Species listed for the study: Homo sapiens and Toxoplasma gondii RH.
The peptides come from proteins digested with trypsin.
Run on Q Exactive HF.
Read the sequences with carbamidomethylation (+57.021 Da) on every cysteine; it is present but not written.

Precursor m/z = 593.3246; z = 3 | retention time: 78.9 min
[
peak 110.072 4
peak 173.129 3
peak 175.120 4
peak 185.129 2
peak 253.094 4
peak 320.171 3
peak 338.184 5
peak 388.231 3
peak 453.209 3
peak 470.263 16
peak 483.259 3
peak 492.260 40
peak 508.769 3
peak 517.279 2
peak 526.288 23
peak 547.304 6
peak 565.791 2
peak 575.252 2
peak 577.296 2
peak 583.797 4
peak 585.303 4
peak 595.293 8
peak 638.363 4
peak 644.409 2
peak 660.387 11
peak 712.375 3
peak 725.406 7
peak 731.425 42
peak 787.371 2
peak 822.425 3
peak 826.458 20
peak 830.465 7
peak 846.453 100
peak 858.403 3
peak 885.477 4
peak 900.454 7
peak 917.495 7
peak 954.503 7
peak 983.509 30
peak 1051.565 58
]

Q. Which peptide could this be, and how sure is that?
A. LAVAGVTDPQTSLHGVGR, probability 0.99

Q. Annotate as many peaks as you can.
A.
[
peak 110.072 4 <imm H>
peak 173.129 3 <?>
peak 175.120 4 <y1>
peak 185.129 2 <b2>
peak 253.094 4 <?>
peak 320.171 3 <internal-SLH-H2O>
peak 338.184 5 <internal-SLH>
peak 388.231 3 <y4>
peak 453.209 3 <?>
peak 470.263 16 <?>
peak 483.259 3 <?>
peak 492.260 40 <?>
peak 508.769 3 <?>
peak 517.279 2 <y10-H2O²⁺>
peak 526.288 23 <y10²⁺>
peak 547.304 6 <?>
peak 565.791 2 <?>
peak 575.252 2 <?>
peak 577.296 2 <?>
peak 583.797 4 <y11²⁺>
peak 585.303 4 <?>
peak 595.293 8 <?>
peak 638.363 4 <?>
peak 644.409 2 <?>
peak 660.387 11 <?>
peak 712.375 3 <y14²⁺>
peak 725.406 7 <y7>
peak 731.425 42 <?>
peak 787.371 2 <?>
peak 822.425 3 <?>
peak 826.458 20 <y8>
peak 830.465 7 <?>
peak 846.453 100 <?>
peak 858.403 3 <?>
peak 885.477 4 <?>
peak 900.454 7 <?>
peak 917.495 7 <?>
peak 954.503 7 <y9>
peak 983.509 30 <?>
peak 1051.565 58 <y10>
]